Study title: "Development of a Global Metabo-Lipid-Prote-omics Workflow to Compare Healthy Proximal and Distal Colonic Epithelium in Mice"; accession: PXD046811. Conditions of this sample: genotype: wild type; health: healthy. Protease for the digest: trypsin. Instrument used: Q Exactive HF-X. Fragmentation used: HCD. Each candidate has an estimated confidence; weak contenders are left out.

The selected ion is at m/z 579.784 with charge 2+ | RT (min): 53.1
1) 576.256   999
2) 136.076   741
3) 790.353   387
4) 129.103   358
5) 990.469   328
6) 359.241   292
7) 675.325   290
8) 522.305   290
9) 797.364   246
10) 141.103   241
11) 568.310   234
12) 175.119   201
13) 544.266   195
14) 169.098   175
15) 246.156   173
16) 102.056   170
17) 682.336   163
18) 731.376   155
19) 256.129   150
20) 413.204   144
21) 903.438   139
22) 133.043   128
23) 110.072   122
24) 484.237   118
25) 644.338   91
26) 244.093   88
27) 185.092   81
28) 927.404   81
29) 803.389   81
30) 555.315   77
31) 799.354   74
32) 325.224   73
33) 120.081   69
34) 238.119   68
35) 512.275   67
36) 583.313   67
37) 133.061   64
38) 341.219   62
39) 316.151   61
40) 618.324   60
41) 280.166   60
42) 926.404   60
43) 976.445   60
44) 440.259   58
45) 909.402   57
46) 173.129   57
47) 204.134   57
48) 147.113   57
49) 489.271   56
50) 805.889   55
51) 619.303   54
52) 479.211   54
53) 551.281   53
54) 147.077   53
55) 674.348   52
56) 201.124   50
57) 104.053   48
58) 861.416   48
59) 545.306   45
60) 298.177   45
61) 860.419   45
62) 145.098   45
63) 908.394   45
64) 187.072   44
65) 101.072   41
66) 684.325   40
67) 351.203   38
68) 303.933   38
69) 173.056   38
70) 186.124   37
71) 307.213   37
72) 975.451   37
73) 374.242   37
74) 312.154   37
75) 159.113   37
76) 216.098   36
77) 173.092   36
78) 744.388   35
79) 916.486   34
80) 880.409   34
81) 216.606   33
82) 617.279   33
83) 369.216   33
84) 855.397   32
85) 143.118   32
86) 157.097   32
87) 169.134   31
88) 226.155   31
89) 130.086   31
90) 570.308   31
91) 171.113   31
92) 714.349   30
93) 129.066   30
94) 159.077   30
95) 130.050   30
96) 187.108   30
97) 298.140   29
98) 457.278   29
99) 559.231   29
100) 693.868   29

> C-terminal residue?
The residue is arginine (R).

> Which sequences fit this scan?
APSLDVPGC[+57.0215]SR 99%

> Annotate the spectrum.
175.119 is y1; 576.256 is y5; 675.325 is y6; 790.353 is y7; 903.438 is y8; 990.469 is y9; 544.266 is y10²⁺; 169.098 is b2; 256.129 is b3; 369.216 is b4; 484.237 is b5; 583.313 is b6; 559.231 is y5-NH3; 238.119 is b3-H2O; 351.203 is b4-H2O; 141.103 is a2; 341.219 is a4; 555.315 is a6; 280.166 is int. PSL-H2O; 298.140 is int. SLD-H2O; 298.177 is int. PSL; 312.154 is int. DVP; 316.151 is int. SLD; 413.204 is int. PSLD; 512.275 is int. PSLDV; 133.043 is immonium C(cam)